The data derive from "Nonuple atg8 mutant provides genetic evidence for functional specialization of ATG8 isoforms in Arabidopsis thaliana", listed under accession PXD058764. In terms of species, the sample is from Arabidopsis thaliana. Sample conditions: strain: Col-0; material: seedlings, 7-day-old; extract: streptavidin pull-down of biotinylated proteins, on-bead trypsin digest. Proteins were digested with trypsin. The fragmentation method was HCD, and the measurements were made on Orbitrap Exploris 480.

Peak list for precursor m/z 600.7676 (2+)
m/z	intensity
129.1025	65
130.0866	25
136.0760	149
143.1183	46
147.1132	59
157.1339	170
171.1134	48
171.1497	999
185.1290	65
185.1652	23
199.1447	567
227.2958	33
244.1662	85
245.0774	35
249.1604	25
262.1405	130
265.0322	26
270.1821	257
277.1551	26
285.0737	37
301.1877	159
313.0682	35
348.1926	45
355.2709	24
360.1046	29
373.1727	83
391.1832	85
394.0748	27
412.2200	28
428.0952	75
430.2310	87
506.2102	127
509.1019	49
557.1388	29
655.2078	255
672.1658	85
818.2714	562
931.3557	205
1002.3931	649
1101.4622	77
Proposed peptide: VVAIYC(mmts)DEDK
Conf.: 0.99
Competing matches: none close
PTMs: methylthio (MMTS) blocking on C6
Elemental formula: C51H81N11O18S2
Calculated monoisotopic mass: 1199.5202 Da
Error: +0.3 ppm
Intensity explained: 91%
Cleavages seen: 9 of 9
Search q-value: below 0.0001
Measured neutral mass: 1199.521 Da
Order taken from the database: none
Annotation:
| m/z | ion |
|---|---|
| 171.1497 | a2 |
| 1002.3931 | y8 |
| 199.1447 | b2 |
| 818.2714 | y6 |
| 270.1821 | b3 |
| 655.2078 | y5 |
| 931.3557 | y7 |
| 157.1339 | internal AI-CO |
| 136.0760 | imm. Y |
| 262.1405 | y2 |
| 506.2102 | y4 |
| 391.1832 | y3 |
| 373.1727 | y3-H2O |
| 1101.4622 | y9 |
| 428.0952 | internal YC(mmts)D |
| 129.1025 | y1-H2O |
| 185.1290 | internal AI |
| 147.1132 | y1 |
| 509.1019 | internal C(mmts)DED |
| 171.1134 | internal VA |
| 143.1183 | internal VA-CO |
| 348.1926 | internal AIY |
| 285.0737 | internal YC(mmts)-CO |
| 245.0774 | internal DE |
| 313.0682 | internal YC(mmts) |
| 360.1046 | internal DED |
| 557.1388 | internal YC(mmts)DE |
| 394.0748 | internal C(mmts)DE |
| 277.1551 | internal IY |
| 265.0322 | internal C(mmts)D |
| 249.1604 | internal IY-CO |
| 130.0866 | y1-NH3 |